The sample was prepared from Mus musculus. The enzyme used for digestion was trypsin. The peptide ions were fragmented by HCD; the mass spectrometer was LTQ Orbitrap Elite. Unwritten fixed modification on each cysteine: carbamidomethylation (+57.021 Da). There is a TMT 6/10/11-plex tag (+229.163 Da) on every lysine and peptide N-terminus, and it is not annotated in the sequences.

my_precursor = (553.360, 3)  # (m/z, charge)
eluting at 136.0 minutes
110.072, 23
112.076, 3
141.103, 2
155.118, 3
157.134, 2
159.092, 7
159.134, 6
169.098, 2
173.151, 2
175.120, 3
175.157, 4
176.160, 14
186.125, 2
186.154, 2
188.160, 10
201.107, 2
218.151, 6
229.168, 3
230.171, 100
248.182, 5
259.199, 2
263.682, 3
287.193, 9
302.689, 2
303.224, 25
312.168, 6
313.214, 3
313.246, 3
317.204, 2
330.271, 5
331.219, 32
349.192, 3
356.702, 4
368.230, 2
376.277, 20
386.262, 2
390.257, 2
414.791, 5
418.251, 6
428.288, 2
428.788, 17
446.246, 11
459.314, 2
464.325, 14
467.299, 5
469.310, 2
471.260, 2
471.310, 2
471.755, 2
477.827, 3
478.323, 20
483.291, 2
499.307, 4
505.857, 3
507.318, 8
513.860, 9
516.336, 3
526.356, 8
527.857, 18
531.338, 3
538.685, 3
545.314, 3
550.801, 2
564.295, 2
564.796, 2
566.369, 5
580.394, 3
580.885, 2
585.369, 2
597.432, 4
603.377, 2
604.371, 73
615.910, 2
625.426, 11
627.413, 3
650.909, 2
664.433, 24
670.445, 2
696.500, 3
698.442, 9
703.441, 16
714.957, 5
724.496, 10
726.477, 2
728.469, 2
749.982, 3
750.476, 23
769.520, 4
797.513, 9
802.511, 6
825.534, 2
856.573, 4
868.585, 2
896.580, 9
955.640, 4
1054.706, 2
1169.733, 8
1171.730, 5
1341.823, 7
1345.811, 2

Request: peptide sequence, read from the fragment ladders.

The precursor m/z of 553.360 at charge 3+ translates to a neutral mass of 1657.058 Da.

The y series is read from the C-terminus and starts from water plus a proton (19.018):
y1 376.277: +357.259 = K(+229.16)
y2 507.318: +131.041 = M
y3 604.371: +97.053 = P
y4 703.441: +99.070 = V
y5 802.511: +99.070 = V
MH+ - last y ion: 855.55 = an unread stretch

b series | from N-terminus | start H+ (1.007):
b1 331.219: +330.212 = T with the terminal +229.16
b3 499.307: +168.088 = a gap (could be A + P, in either order)
b4 856.573: +357.266 = K(+229.16)
b5 955.640: +99.067 = V
b6 1054.706: +99.066 = V
Subtracting water and the last b ion from MH+: 585.35 = an unread stretch

From these steps alone: T[168.088 Da]KVVPMK.

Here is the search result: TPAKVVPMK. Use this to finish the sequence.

168.088 Da is PA, whose residues add up to 168.090.
Its calculated mass is 1657.057 Da, and the precursor gives 1657.058.

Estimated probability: 0.99
Peaks accounted for:
ion	m/z
y1 +K	376.28
y2 +M	507.32
y3 +P	604.37
y3(2+)	302.69
y4 +V	703.44
y5 +V	802.51
y6(2+) +K	580.39
y7(2+) +A	615.91
y8(2+) +P	664.43
b1 +T	331.22
b3 +PA	499.31
b4 +K	856.57
b4(2+)	428.79
b5 +V	955.64
b5(2+)	478.32
b6 +V	1054.71
b6(2+)	527.86
a1	303.22
a3	471.31
int PAK	526.36
int PAKV	625.43
int PAKVV	724.50
whole tag	230.17